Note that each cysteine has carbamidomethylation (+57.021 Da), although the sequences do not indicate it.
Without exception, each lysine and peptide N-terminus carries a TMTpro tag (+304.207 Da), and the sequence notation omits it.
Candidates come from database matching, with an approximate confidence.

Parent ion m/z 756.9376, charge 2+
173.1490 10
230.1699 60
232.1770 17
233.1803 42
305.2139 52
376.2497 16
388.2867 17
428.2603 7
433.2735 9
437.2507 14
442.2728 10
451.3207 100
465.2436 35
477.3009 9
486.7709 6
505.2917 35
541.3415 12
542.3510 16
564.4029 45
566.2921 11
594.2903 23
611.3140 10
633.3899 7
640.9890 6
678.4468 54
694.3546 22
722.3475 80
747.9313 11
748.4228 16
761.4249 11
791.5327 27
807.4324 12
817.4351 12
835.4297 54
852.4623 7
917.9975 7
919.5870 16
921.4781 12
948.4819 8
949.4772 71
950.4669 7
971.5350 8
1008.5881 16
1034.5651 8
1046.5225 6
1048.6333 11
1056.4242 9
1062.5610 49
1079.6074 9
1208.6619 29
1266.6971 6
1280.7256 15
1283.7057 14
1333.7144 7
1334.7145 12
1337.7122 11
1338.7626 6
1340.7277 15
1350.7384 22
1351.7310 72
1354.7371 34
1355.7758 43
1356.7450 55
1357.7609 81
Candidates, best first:
  CEQLNLK [99%]
Formula: C53[13C]14H115N13[15N]4O19S
Calculated monoisotopic mass: 1511.8627 Da
From protein: Dystonin (DST, Q03001)
Protein positions: 3737-3743
Species: Homo sapiens
Measured neutral mass: 1511.861 Da
Marked peaks:
305.2139,intact tag
437.2507,a1+
451.3207,y1+
465.2436,b1+
564.4029,y2+
566.2921,a2+
594.2903,b2+
678.4468,y3+
694.3546,a3+
722.3475,b3+
747.9313,prec-H2O++
748.4228,prec-NH3++
791.5327,y4+
807.4324,a4+
835.4297,b4+
919.5870,y5+
921.4781,a5+
949.4772,b5+
1034.5651,a6+
1048.6333,y6+
1062.5610,b6+

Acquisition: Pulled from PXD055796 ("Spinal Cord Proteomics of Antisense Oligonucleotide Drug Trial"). This sample is of Homo sapiens origin. Sample details: run type: fraction series; material: spinal cord tissue; extract: high-pH reversed-phase peptide fraction; fraction: 87. Digested with trypsin. Setup: Orbitrap Astral, HCD.